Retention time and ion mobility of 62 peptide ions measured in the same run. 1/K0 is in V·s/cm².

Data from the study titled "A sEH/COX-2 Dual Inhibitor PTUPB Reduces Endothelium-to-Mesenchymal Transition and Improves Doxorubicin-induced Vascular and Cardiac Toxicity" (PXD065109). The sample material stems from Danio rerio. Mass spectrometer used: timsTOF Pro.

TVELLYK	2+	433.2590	33.7	0.746
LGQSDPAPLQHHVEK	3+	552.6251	23.2	0.770
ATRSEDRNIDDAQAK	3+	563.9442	17.4	0.782
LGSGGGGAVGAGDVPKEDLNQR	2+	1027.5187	57.6	1.238
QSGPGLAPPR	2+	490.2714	25.0	0.798
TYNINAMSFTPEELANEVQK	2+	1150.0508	66.1	1.206
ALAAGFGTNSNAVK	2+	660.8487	52.0	0.948
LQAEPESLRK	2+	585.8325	22.8	0.869
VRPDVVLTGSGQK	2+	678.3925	27.4	0.934
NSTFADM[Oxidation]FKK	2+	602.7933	27.3	0.877
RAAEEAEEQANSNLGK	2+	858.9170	21.0	1.020
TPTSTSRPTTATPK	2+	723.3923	18.9	0.992
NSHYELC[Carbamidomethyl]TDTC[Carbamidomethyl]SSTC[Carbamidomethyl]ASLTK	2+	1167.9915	58.0	1.208
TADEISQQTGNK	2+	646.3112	19.1	0.876
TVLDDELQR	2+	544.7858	50.5	0.843
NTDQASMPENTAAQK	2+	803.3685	21.3	0.974
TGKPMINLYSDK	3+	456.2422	31.4	0.757
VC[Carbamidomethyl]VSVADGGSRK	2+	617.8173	21.5	0.934
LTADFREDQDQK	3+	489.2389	24.5	0.729
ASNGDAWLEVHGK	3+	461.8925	30.0	0.755
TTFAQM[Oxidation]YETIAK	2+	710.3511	55.2	0.956
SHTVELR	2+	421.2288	19.4	0.781
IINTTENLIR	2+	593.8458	56.6	0.866
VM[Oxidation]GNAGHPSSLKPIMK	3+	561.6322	25.1	0.872
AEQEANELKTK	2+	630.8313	18.4	0.914
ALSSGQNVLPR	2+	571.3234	29.3	0.876
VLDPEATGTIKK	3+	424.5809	25.7	0.747
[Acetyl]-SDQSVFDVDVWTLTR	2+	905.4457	65.8	1.149
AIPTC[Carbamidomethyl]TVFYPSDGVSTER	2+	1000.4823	57.4	1.161
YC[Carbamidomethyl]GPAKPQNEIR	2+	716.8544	22.3	0.952
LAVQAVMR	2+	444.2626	32.0	0.753
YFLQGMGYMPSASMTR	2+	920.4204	65.3	1.074
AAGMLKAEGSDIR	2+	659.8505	25.9	0.971
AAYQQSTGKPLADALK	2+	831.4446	63.5	1.069
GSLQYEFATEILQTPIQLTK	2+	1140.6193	67.7	1.242
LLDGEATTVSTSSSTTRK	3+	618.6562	58.4	0.860
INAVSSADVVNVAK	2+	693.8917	50.5	0.975
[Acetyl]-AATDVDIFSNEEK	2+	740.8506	45.7	1.023
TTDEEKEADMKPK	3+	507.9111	18.2	0.760
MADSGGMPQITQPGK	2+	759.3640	46.6	0.968
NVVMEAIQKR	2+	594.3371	30.9	0.894
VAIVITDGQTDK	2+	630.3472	51.6	0.903
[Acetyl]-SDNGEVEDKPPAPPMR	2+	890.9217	41.4	1.031
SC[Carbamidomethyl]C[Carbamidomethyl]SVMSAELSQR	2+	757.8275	48.1	0.980
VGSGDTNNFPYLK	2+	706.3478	56.6	0.947
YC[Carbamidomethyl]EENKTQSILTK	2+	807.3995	25.3	1.025
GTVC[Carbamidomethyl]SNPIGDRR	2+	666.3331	22.1	0.941
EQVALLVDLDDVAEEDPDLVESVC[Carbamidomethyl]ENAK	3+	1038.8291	67.0	1.042
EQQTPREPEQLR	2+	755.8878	22.7	0.955
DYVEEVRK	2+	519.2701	22.4	0.823
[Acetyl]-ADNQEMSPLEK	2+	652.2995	32.9	0.896
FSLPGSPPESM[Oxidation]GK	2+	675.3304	54.6	0.940
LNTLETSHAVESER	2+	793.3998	25.5	1.051
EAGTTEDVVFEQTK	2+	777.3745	46.7	0.984
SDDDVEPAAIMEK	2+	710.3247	49.5	0.934
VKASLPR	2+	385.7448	21.1	0.731
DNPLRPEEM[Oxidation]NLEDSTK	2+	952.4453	56.8	1.098
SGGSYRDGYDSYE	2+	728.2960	24.4	0.929
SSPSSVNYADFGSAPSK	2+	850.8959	45.4	1.015
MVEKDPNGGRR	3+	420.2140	15.1	0.714
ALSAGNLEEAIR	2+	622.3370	57.2	0.900
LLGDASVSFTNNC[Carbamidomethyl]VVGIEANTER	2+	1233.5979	61.6	1.231